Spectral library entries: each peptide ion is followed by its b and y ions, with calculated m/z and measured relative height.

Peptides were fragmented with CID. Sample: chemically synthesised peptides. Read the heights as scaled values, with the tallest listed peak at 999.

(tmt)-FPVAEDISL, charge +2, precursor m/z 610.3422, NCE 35
* mz[1001.551]=999 <b7+>
* mz[888.466]=799 <b6+>
* mz[219.134]=320 <y2+>
* mz[773.440]=240 <b5+>
* mz[573.360]=200 <b3+>
* mz[644.397]=120 <b4+>
* mz[843.446]=120 <y8+>
* mz[377.239]=80 <b1+>
* mz[447.245]=80 <y4+>
* mz[647.325]=80 <y6+>
* mz[576.288]=40 <y5+>

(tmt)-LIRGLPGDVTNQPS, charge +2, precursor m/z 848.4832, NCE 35
* mz[747.435]=999 <b12++>
* mz[526.327]=280 <b8++>
* mz[782.545]=220 <b5+>
* mz[1051.646]=210 <b8+>
* mz[817.369]=120 <y8+>
* mz[683.406]=100 <b11++>
* mz[795.962]=100 <b13++>
* mz[914.421]=90 <y9+>
* mz[1493.864]=90 <b12+>
* mz[1150.715]=60 <b9+>
* mz[1365.805]=60 <b11+>
* mz[1251.762]=40 <b10+>
* mz[612.439]=30 <b3+>
* mz[626.385]=30 <b10++>
* mz[645.320]=30 <y6+>
* mz[669.461]=30 <b4+>
* mz[575.861]=20 <b9++>
* mz[343.254]=10 <b1+>
* mz[456.338]=10 <b2+>
* mz[677.360]=10 <y13++>
* mz[760.347]=10 <y7+>
* mz[936.619]=10 <b7+>
* mz[1240.628]=10 <y12+>
* mz[1353.712]=10 <y13+>

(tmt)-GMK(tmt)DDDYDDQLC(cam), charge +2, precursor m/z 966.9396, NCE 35
* mz[757.348]=999 <b9++>
* mz[821.377]=739 <b10++>
* mz[877.919]=669 <b11++>
* mz[560.789]=270 <b6++>
* mz[1120.571]=150 <b6+>
* mz[890.517]=140 <b4+>
* mz[1005.544]=130 <b5+>
* mz[813.308]=60 <y6+>
* mz[1513.688]=60 <b9+>
* mz[1398.661]=50 <b8+>
* mz[642.321]=30 <b7++>
* mz[928.335]=30 <y7+>
* mz[1641.747]=30 <b10+>
* mz[775.490]=20 <b3+>
* mz[1283.634]=20 <b7+>
* mz[420.191]=10 <y3+>
* mz[1043.362]=10 <y8+>
* mz[1515.647]=10 <y10+>
* mz[1754.831]=10 <b11+>

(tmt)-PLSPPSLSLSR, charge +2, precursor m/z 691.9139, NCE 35
* mz[856.489]=999 <y8+>
* mz[527.339]=829 <b3+>
* mz[943.521]=450 <y9+>
* mz[440.307]=380 <b2+>
* mz[528.806]=120 <y10++>
* mz[1208.709]=120 <b10+>
* mz[1056.605]=100 <y10+>
* mz[759.436]=80 <y7+>
* mz[921.561]=80 <b7+>
* mz[1008.593]=80 <b8+>
* mz[1121.677]=70 <b9+>
* mz[808.477]=50 <b6+>
* mz[462.267]=30 <y4+>
* mz[575.351]=30 <y5+>
* mz[662.383]=30 <y6+>
* mz[375.235]=20 <y3+>
* mz[472.264]=20 <y9++>
* mz[624.392]=20 <b4+>
* mz[262.151]=10 <y2+>
* mz[327.223]=10 <b1+>
* mz[428.748]=10 <y8++>

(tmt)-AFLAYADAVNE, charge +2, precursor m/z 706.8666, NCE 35
* mz[1151.630]=999 <b9+>
* mz[1052.561]=500 <b8+>
* mz[632.397]=383 <b4+>
* mz[795.460]=333 <b5+>
* mz[262.103]=300 <y2+>
* mz[866.497]=266 <b6+>
* mz[981.524]=216 <b7+>
* mz[561.360]=100 <b3+>
* mz[618.273]=100 <y6+>
* mz[781.336]=83 <y7+>
* mz[361.172]=67 <y3+>
* mz[547.236]=67 <y5+>
* mz[432.209]=33 <y4+>
* mz[852.373]=33 <y8+>
* mz[448.276]=17 <b2+>

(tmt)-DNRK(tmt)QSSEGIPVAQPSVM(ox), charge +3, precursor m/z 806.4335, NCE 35
* mz[985.047]=999 <b14++>
* mz[787.439]=230 <b10++>
* mz[921.018]=200 <b13++>
* mz[885.499]=150 <b12++>
* mz[449.206]=130 <y4+>
* mz[1126.624]=120 <b17++>
* mz[1077.089]=70 <b16++>
* mz[1037.052]=60 <y17++>
* mz[702.386]=40 <b8++>
* mz[730.897]=40 <b9++>
* mz[844.423]=40 <y8+>
* mz[345.197]=20 <b1+>
* mz[648.302]=20 <y6+>
* mz[835.965]=20 <b11++>
* mz[265.122]=10 <y2+>

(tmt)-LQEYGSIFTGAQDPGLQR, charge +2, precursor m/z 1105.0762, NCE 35
* mz[570.336]=999 <y5+>
* mz[1639.817]=629 <b13+>
* mz[1020.556]=70 <b7+>
* mz[600.355]=60 <b3+>
* mz[907.472]=60 <b6+>
* mz[1189.596]=60 <y11+>
* mz[763.419]=50 <b4+>
* mz[1167.625]=50 <b8+>
* mz[1268.672]=40 <b9+>
* mz[1446.734]=40 <y14+>
* mz[820.440]=30 <b5+>
* mz[941.480]=30 <y9+>
* mz[1042.528]=30 <y10+>
* mz[1396.731]=30 <b11+>
* mz[1524.790]=30 <b12+>
* mz[1609.797]=30 <y15+>
* mz[343.254]=20 <b1+>
* mz[471.313]=20 <b2+>
* mz[685.363]=10 <y6+>
* mz[1302.680]=10 <y12+>
* mz[1325.694]=10 <b10+>
* mz[1738.839]=10 <y16+>
* mz[1866.898]=10 <y17+>

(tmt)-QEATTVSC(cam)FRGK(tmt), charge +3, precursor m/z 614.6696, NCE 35
* mz[678.369]=999 <y10++>
* mz[742.890]=970 <y11++>
* mz[433.297]=588 <y2+>
* mz[487.271]=382 <b2+>
* mz[705.356]=294 <b10++>
* mz[760.404]=294 <b5+>
* mz[592.326]=264 <y8++>
* mz[358.229]=235 <b1+>
* mz[733.867]=235 <b11++>
* mz[558.308]=206 <b3+>
* mz[642.850]=176 <y9++>
* mz[659.356]=176 <b4+>
* mz[859.472]=176 <b6+>
* mz[376.276]=147 <y1+>
* mz[983.529]=147 <y6+>
* mz[946.504]=118 <b7+>
* mz[368.737]=88 <y4++>
* mz[492.268]=88 <y6++>
* mz[448.752]=59 <y5++>
* mz[541.803]=59 <y7++>
* mz[736.467]=59 <y4+>
* mz[589.398]=29 <y3+>
* mz[896.497]=29 <y5+>
* mz[1183.646]=29 <y8+>

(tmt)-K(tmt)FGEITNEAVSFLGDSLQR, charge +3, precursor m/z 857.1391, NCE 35
* mz[724.911]=999 <b9++>
* mz[689.393]=679 <b8++>
* mz[774.445]=659 <b10++>
* mz[1022.527]=649 <y9+>
* mz[675.342]=539 <y6+>
* mz[503.294]=460 <y4+>
* mz[817.961]=420 <b11++>
* mz[788.426]=300 <y7+>
* mz[1121.595]=250 <y10+>
* mz[935.495]=240 <y8+>
* mz[1034.062]=240 <b15++>
* mz[460.784]=220 <b4++>
* mz[1033.645]=220 <b5+>
* mz[624.871]=200 <b7++>
* mz[948.038]=170 <b13++>
* mz[517.326]=160 <b5++>
* mz[1192.632]=160 <y11+>
* mz[567.850]=130 <b6++>
* mz[891.496]=130 <b12++>
* mz[976.548]=110 <b14++>
* mz[618.321]=80 <y5+>
* mz[1198.149]=80 <b18++>
* mz[920.561]=50 <b4+>
* mz[1134.692]=50 <b6+>
* mz[1321.675]=50 <y12+>
* mz[587.428]=40 <b1+>
* mz[1077.578]=40 <b16++>
* mz[1536.765]=40 <y14+>
* mz[416.262]=30 <y3+>
* mz[1435.718]=30 <y13+>
* mz[1448.815]=30 <b9+>
* mz[396.263]=20 <b3++>
* mz[718.362]=20 <y13++>
* mz[1134.120]=20 <b17++>
* mz[1377.778]=20 <b8+>
* mz[1547.883]=20 <b10+>
* mz[303.178]=10 <y2+>
* mz[367.752]=10 <b2++>
* mz[596.820]=10 <y11++>
* mz[734.497]=10 <b2+>
* mz[791.518]=10 <b3+>
* mz[825.428]=10 <y15++>
* mz[1248.735]=10 <b7+>
* mz[1649.849]=10 <y15+>

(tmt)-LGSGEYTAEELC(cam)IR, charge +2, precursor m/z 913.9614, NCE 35
* mz[1266.605]=999 <b10+>
* mz[1484.669]=979 <y13+>
* mz[673.372]=919 <b5+>
* mz[561.318]=889 <y4+>
* mz[690.360]=879 <y5+>
* mz[1137.562]=869 <b9+>
* mz[1154.551]=639 <y9+>
* mz[836.435]=519 <b6+>
* mz[991.488]=420 <y8+>
* mz[937.483]=390 <b7+>
* mz[1008.520]=390 <b8+>
* mz[890.440]=360 <y7+>
* mz[1379.689]=360 <b11+>
* mz[1340.615]=350 <y11+>
* mz[343.254]=330 <b1+>
* mz[487.308]=240 <b3+>
* mz[1652.804]=230 <b13+>
* mz[1539.720]=220 <b12+>
* mz[400.276]=210 <b2+>
* mz[544.329]=210 <b4+>
* mz[819.403]=210 <y6+>
* mz[1427.647]=210 <y12+>
* mz[496.247]=180 <y8++>
* mz[1283.594]=110 <y10+>
* mz[448.234]=100 <y3+>
* mz[288.203]=40 <y2+>
* mz[577.779]=20 <y9++>
* mz[670.811]=20 <y11++>
* mz[742.838]=10 <y13++>